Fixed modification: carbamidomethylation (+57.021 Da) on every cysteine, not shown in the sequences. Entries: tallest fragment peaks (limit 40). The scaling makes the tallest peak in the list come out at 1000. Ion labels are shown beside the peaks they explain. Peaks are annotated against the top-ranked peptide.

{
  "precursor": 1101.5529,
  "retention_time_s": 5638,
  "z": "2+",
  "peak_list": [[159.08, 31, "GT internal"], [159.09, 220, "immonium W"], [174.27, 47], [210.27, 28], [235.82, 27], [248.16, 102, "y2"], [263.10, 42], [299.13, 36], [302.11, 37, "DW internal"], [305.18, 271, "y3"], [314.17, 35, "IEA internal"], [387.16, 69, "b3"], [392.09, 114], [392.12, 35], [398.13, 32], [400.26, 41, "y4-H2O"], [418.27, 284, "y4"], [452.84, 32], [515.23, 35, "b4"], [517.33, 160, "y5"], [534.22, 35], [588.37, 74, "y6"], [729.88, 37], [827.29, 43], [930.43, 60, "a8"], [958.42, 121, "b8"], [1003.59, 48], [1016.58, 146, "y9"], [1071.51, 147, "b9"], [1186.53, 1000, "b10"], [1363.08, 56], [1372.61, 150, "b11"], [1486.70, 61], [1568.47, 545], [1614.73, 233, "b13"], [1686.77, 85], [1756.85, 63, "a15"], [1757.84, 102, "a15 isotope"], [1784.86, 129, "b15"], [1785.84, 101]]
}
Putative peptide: DRDQEQSVLDWIEAVLGTK, probability 0.99
Modified residues: none | Elemental formula: C95H152N26O34 | Monoisotopic mass: 2201.0964 Da | Bonds covered: 11 of 18

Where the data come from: Origin (species): Schistosoma mansoni. Recorded for this sample: material: esophageal fragment; time: adult, 45 days after mouse infection. Cleaved with trypsin.